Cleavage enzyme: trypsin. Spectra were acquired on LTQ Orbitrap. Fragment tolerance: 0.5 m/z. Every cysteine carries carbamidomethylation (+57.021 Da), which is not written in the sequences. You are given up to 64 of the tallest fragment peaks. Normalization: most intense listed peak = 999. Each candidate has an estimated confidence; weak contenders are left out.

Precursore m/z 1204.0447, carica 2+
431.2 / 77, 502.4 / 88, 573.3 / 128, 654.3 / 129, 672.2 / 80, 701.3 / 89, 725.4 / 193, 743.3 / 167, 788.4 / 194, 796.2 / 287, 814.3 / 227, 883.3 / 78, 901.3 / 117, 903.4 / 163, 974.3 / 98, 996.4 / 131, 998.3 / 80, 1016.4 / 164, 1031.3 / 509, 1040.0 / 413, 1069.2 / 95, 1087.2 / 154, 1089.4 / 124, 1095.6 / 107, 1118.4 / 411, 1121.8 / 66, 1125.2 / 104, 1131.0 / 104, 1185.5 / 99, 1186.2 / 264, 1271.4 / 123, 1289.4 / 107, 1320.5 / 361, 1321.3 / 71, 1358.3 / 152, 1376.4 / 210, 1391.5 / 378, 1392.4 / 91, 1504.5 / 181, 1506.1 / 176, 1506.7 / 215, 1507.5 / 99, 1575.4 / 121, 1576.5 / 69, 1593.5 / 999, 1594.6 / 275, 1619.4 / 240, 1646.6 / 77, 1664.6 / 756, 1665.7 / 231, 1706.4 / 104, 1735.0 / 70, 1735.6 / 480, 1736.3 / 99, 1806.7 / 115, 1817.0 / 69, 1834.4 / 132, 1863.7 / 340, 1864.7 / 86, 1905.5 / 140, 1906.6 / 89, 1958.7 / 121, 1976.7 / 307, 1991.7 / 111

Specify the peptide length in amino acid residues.
The peptide is 30 residues long.

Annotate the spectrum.
431.2 (y5+), 502.4 (y6+), 573.3 (y7+), 654.3 (b9-H2O+), 672.2 (b9+), 701.3 (y9+), 725.4 (b10-H2O+), 743.3 (b10+), 788.4 (y10+), 796.2 (b11-H2O+), 814.3 (b11+), 883.3 (b12-H2O+), 901.3 (b12+), 903.4 (y11+), 974.3 (y12+), 996.4 (y25++), 998.3 (b13-H2O+), 1016.4 (b13+), 1031.3 (y13+), 1040.0 (y26++), 1069.2 (b14-H2O+), 1087.2 (b14+), 1089.4 (y27++), 1118.4 (y14+), 1125.2 (y28++), 1271.4 (b16-H2O+), 1289.4 (b16+), 1320.5 (y16+), 1321.3 (y16+ iso1), 1358.3 (b17-H2O+), 1376.4 (b17+), 1391.5 (y17+), 1392.4 (y17+ iso1), 1504.5 (b19+), 1506.7 (y18+), 1593.5 (y19+), 1594.6 (y19+ iso1), 1619.4 (b20+), 1646.6 (y20-H2O+), 1664.6 (y20+), 1665.7 (y20+ iso1), 1706.4 (b21+), 1735.6 (y21+), 1806.7 (y22+), 1863.7 (y23+), 1864.7 (y23+ iso1), 1905.5 (b24+), 1906.6 (b24+ iso1), 1958.7 (b25-H2O+), 1976.7 (b25+), 1991.7 (y25+)

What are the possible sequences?
SAAVSGAGAAASDADSSGADSGAAAAAAAK (confidence 99%)

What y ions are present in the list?
y5, y6, y7, y9, y10, y11, y12, y13, y14, y16, y17, y18, y19, y20, y21, y22, y23, y25, y26, y27 and y28.